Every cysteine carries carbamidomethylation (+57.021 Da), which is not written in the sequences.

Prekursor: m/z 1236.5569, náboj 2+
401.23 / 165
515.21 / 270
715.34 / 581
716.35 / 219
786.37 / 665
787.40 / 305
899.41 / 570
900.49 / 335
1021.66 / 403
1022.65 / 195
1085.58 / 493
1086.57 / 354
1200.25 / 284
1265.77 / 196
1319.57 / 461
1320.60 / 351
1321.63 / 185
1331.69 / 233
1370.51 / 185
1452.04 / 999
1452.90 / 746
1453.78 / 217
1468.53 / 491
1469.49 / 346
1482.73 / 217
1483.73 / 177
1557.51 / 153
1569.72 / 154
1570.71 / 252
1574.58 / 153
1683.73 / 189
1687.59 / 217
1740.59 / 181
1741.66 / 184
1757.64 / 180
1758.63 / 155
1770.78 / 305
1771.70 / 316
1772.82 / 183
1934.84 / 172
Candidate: TCNYYSNSYSFWLASLNPER (confidence 99%)
PTMs: only the fixed ones
Calculated monoisotopic mass: 2471.0852 Da
Error: +5.7 ppm
Matched intensity: 56%
Bonds covered: 11 of 19
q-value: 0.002
Protein: Collagen alpha-3(IV) chain (COL4A3, Q01955)
Position in protein: 1621-1640
Species: Homo sapiens
Precursor neutral mass: 2471.099 Da
Marked peaks:
401.23 / 165 y3
515.21 / 270 y4
715.34 / 581 y6
716.35 / 219 y6 M+1
786.37 / 665 y7
787.40 / 305 y7 M+1
899.41 / 570 y8
900.49 / 335 y8 M+1
1021.66 / 403 unassigned
1022.65 / 195 unassigned
1085.58 / 493 y9
1086.57 / 354 y9 M+1
1200.25 / 284 unassigned
1265.77 / 196 unassigned
1319.57 / 461 y11
1320.60 / 351 y11 M+1
1321.63 / 185 unassigned
1331.69 / 233 unassigned
1370.51 / 185 b11-NH3
1452.04 / 999 unassigned
1452.90 / 746 unassigned
1453.78 / 217 unassigned
1468.53 / 491 unassigned
1469.49 / 346 unassigned
1482.73 / 217 y12
1483.73 / 177 y12 M+1
1557.51 / 153 unassigned
1569.72 / 154 y13
1570.71 / 252 unassigned
1574.58 / 153 unassigned
1683.73 / 189 y14
1687.59 / 217 unassigned
1740.59 / 181 b14-NH3
1741.66 / 184 b14-NH3 M+1
1757.64 / 180 b14
1758.63 / 155 b14 M+1
1770.78 / 305 y15
1771.70 / 316 y15 M+1
1772.82 / 183 unassigned
1934.84 / 172 unassigned

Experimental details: Organism(s): Homo sapiens. The sample: material: epiretinal membrane; clinical group: idiopathic epiretinal membrane. Proteins were cut into peptides with trypsin. Mass spectrometer Orbitrap Fusion, fragmentation CID. The fragment scans are low resolution (about ±0.5 m/z).